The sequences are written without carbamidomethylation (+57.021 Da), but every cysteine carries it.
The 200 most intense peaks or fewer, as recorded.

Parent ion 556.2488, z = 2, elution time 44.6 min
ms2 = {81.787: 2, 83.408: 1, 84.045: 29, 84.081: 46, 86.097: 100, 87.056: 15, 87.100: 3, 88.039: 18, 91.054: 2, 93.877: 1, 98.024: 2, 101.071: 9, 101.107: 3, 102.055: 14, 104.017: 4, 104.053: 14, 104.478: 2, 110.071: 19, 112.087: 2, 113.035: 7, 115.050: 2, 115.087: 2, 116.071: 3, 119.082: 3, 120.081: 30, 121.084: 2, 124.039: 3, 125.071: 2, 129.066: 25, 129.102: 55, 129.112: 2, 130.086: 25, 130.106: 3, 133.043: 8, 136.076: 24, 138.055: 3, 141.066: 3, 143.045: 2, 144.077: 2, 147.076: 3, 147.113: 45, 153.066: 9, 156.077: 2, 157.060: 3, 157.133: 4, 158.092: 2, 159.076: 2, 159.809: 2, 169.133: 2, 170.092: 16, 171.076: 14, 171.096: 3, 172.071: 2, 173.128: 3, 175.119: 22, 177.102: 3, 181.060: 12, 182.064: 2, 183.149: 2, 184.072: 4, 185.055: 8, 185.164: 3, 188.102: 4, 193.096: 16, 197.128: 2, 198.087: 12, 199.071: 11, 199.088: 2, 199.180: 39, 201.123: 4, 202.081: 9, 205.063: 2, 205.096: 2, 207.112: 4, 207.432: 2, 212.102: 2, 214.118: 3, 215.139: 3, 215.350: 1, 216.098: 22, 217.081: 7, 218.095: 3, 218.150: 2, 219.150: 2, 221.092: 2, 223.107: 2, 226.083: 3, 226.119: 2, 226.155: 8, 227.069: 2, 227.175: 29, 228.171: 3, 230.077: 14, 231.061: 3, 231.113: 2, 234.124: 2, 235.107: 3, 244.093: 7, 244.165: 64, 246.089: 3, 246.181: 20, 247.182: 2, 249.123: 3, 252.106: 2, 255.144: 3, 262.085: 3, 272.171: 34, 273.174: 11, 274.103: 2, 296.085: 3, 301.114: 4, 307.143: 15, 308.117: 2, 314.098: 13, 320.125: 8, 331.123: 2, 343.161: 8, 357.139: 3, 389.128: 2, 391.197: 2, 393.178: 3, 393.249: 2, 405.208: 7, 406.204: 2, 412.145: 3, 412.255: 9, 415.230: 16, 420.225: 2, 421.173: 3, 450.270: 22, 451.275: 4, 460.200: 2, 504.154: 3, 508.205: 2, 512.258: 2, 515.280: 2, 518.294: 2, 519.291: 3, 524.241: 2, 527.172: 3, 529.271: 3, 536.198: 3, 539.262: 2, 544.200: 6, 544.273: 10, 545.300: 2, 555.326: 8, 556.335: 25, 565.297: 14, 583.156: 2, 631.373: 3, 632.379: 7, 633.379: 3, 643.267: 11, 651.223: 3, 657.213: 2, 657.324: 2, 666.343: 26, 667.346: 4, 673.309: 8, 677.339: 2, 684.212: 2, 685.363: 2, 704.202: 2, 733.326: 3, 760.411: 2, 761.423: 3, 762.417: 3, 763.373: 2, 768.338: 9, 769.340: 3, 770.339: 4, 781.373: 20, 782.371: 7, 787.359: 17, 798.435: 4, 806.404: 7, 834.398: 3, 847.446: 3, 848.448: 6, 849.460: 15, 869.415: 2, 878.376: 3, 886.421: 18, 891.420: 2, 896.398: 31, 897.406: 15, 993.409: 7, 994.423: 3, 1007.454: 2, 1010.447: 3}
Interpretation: TNDDTDGFVK, probability 0.99
Monoisotopic mass: 1110.4829 Da | Precursor error: +0.1 ppm | Backbone bonds with an ion: 9 of 9 | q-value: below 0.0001 | Source protein: Dihydrolipoyl dehydrogenase (MEDL_52806, A0A8S3UE98) | Protein's organism: Mytilus edulis | Observed mass: 1110.483 Da | Order not fixed by the main ion series: none
Identified fragments: y1 = 147.11, y2 = 246.18, y3 = 393.25, y4 = 450.27, y5 = 565.30, y6 = 666.34, y7 = 781.37, y8 = 896.40, y9 = 1010.45, b2 = 216.10, b3 = 331.12, y1-H2O = 129.10, y1-NH3 = 130.09, y2-H2O = 228.17, y9-NH3 = 993.41, b2-H2O = 198.09, b2-NH3 = 199.07, b3-NH3 = 314.10, a2 = 188.10, int. TDG = 274.10, int. DGF = 320.13, int. DTDG = 389.13, int. TDGF = 421.17, Imm-K-NH3 = 84.08, Imm-N = 87.06, Imm-D = 88.04, Imm-K = 101.11, Imm-F = 120.08, Imm-F iso1 = 121.08, y1-H2O iso1 = 130.11, b2-H2O iso1 = 199.09, y2 iso1 = 247.18, y4 iso1 = 451.28, y6 iso1 = 667.35, y7 iso1 = 782.37, y8 iso1 = 897.41
Looks chimeric with: NM[Oxidation]SELLTER (2+), giving y1 = 175.12, b2 = 262.09, y3 = 405.21, y4 = 518.29, y5 = 631.37, y7 = 847.45

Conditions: This sample is of Mytilus edulis origin. The study tests how isolated mitochondria of the blue mussel respond to acute hypoxia-reoxygenation stress (10 min anoxia then 15 min reoxygenation) compared with normoxic controls. Enriched mitochondrial phosphoproteins were analysed by label-free LC-MS/MS in five biological replicates per condition. Conditions of this sample: material: digestive gland mitochondria; extract: phosphoprotein enrichment; treatment: hypoxia-reoxygenation (10 min anoxia, 15 min reoxygenation). Protease used: trypsin. Instrument = Q Exactive.